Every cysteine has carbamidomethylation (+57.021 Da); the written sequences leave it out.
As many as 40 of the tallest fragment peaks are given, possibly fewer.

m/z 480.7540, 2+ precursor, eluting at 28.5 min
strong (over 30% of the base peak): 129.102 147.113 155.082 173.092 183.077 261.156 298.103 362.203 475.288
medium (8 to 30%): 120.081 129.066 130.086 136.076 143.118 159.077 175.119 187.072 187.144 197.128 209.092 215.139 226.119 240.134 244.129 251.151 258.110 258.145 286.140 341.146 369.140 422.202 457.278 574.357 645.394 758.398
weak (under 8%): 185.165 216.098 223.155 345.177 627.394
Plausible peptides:
* EADAVLTNK, very high
Modifications: none
Elemental formula: C40H69N11O16
Bonds covered: 6 of 8
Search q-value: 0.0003
From protein: Glycerate dehydrogenase (hprA, Q73M93)
Residues: 48-56
Organism: Treponema denticola
Measured neutral mass: 959.493 Da
Identified fragments: 129.102 is y1-18, 130.086 is y1-17, 147.113 is y1, 159.077 is internal AD-28, 173.092 is a2, 183.077 is b2-18, 187.072 is internal AD, 187.144 is internal LT-28, 197.128 is internal LT-18, 215.139 is internal LT, 216.098 is internal TN, 244.129 is y2-17, 258.110 is internal ADA, 261.156 is y2, 286.140 is internal DAV, 298.103 is b3-18, 345.177 is y3-17, 362.203 is y3, 369.140 is b4-18, 457.278 is y4-18, 475.288 is y4, 574.357 is y5, 645.394 is y6

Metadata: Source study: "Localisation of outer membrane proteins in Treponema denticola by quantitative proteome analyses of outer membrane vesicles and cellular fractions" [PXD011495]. The biological material was derived from Treponema denticola ATCC 35405. Experimental condition: strain: ATCC 35405. Proteolysis: trypsin. Instrument used: Q Exactive. Fragmentation used: HCD.